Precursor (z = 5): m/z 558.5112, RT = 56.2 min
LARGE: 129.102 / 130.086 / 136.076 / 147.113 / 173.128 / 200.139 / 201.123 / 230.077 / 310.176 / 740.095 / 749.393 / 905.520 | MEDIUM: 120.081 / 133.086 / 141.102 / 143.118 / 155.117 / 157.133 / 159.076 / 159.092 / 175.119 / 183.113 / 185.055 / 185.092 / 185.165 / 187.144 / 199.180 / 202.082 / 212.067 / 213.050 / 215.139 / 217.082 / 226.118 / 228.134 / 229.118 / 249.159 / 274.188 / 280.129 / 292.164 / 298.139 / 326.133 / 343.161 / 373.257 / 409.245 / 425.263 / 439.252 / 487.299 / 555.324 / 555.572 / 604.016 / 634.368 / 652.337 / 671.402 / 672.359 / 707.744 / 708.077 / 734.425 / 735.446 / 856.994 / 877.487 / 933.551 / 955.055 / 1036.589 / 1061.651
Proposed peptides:
#1 IDNIDPPVRPSDKPLRLPLQDVYK	90%
Elemental formula: C126H206N34O37
Error: -3.1 ppm
Share of listed intensity explained: 46%
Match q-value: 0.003
Observed mass: 2787.520 Da
Peptide ends: one end was not made by the enzyme
Explained peaks:
| m/z | ion |
|---|---|
| 129.102 | y1-H2O+ |
| 130.086 | y1-NH3+ |
| 136.076 | imm. Y |
| 147.113 | y1+ |
| 201.123 | a2+ |
| 229.118 | b2+ |
| 292.164 | y2-H2O+ |
| 310.176 | y2+ |
| 326.133 | b3-NH3+ |
| 343.161 | b3+ |
| 409.245 | y3+ |
| 634.368 | int PPVRPS |
| 652.337 | int PVRPSD |
| 671.402 | y11++ |
| 707.744 | y18+++ |
| 708.077 | y18+++ isotope |
| 735.446 | y12++ |
| 740.095 | y19+++ |

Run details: The sample was digested using trypsin. Peptides were fragmented with HCD and the spectra were recorded on Q Exactive.